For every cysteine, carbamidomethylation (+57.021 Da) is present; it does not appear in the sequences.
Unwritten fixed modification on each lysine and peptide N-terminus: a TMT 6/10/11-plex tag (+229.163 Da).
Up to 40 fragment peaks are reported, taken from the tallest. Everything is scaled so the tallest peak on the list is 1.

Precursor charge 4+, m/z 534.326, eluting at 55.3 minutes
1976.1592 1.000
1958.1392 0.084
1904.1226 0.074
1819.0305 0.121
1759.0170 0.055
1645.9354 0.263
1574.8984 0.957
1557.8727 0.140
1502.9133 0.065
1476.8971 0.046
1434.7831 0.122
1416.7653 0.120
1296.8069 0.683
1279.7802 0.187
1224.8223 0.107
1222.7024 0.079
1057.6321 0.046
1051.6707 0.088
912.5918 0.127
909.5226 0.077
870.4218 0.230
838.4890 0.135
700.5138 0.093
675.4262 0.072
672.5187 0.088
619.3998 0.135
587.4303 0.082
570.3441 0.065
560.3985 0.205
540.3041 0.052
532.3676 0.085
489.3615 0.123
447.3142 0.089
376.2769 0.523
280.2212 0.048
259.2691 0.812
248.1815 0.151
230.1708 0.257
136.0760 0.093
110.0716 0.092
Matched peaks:
y1 +K: 376.2769
y2 +I: 489.3615
y3 +A: 560.3985
y4 +D: 675.4262
y5 +Y: 838.4890
y8 +RID: 1222.7024
y10 +PD: 1434.7831
b1 +K: 587.4303
b2 +I: 700.5138
b4 +PD: 912.5918
b7 +RID: 1296.8069
b9 +YD: 1574.8984
b10 +A: 1645.9354
b11 +I: 1759.0170
y10-H2O: 1416.7653
b5-NH3: 1051.6707
b7-NH3: 1279.7802
b9-NH3: 1557.8727
a2: 672.5187
Imm-Y: 136.0760
cleaved tag: 230.1708
Match: KIPDRIDYDAIK
How sure: very strong
Explained intensity: 57%; Cleavages seen: 8 of 11; From protein: tRNA uridine 5-carboxymethylaminomethyl modification enzyme MnmG (mnmG, P25812); Order not fixed by the main ion series: P3-D4, R5-D7

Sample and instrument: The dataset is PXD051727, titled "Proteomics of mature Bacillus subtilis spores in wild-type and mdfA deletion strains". Sampled organism(s): Bacillus subtilis PY79. Experimental condition: strain: PY79; material: mature spores; extract: high pH reversed-phase peptide fraction; fraction: 5. Cleaved with trypsin. MS instrument: Orbitrap Fusion.